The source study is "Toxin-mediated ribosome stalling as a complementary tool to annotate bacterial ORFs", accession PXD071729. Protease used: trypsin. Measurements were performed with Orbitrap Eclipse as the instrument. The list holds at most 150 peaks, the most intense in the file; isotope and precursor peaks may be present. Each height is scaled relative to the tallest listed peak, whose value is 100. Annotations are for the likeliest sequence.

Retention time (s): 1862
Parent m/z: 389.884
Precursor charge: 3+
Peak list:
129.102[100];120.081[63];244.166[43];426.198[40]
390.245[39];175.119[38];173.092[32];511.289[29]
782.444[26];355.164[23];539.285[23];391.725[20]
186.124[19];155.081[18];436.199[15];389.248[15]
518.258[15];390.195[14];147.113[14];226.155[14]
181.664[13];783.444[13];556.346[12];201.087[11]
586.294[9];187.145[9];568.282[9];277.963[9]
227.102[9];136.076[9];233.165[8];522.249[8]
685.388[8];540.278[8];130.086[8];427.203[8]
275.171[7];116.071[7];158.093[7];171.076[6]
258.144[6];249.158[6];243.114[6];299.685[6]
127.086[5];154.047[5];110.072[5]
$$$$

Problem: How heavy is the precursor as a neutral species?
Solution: 1166.630 Da, where the mass equals 3 times (m/z − 1.00728).

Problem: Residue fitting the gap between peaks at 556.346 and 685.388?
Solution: The match is glutamate (E): gap 129.042, residue mass 129.043.

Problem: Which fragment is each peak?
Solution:
129.10	y1-H2O
130.09	y1-NH3
147.11	y1
173.09	a2
201.09	b2
226.16	y2-H2O
244.17	y2
355.16	int(PEQ)
391.73	y7++
426.20	int(PEQA)
427.20	int(PEQA) M+1
539.29	int(PEQAL)
556.35	y5
685.39	y6
782.44	y7
783.44	y7 M+1

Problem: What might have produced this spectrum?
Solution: AEGKPEQALPK
Match confidence: 0.99